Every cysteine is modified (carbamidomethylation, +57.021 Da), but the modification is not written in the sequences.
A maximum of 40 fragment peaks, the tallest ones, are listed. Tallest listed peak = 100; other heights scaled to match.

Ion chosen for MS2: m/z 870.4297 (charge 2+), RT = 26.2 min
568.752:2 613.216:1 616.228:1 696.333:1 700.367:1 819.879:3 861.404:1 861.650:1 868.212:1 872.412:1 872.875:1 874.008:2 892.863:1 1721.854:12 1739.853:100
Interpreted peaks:
  568.75 b10-NH3++
  696.33 b13-NH3++
  700.37 y14++
  1739.85 precursor
Best hit: QPDRDSPEEVALAAGGK, 60%; else something else, 40%

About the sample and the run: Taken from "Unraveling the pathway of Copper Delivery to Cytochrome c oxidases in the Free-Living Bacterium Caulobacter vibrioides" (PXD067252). Sample origin: Caulobacter vibrioides NA1000. Proteins were cut into peptides with trypsin. Instrument: timsTOF Pro.